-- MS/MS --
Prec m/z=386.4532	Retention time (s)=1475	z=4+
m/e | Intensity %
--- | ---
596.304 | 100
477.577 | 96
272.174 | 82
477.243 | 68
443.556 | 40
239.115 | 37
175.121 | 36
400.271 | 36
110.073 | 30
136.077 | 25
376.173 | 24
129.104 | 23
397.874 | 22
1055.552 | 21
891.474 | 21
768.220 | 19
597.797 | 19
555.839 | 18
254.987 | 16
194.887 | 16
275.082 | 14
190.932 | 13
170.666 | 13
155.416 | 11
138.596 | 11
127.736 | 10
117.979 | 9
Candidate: ITHHYYDNVKPR
Reliability: confident
Alternatives: -
Modified residues: none; Molecular formula: C70H103N21O19; Calculated mass: 1541.7739 Da; Error: +6.3 ppm; Matched intensity: 74%; Cleavages seen: 7 of 11; Source protein: Alpha-2,8-sialyltransferase 8E (ST8SIA5, O15466); Position in protein: 333-344; Organism: Homo sapiens; Neutral mass: 1541.784 Da; Stretches of unproven order: H4-Y5, Y6-V9
Annotated peaks:
596.304  y_9^2
477.577  y_11^3 isotope
272.174  y_2
477.243  y_11^3
443.556  y_10^3
239.115  int(TH)
175.121  y_1
400.271  y_3
110.073  Imm-H
136.077  Imm-Y
376.173  int(THH)
397.874  y_9^3
891.474  y_7

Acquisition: The sample derives from Homo sapiens. Method used for fragmentation: HCD.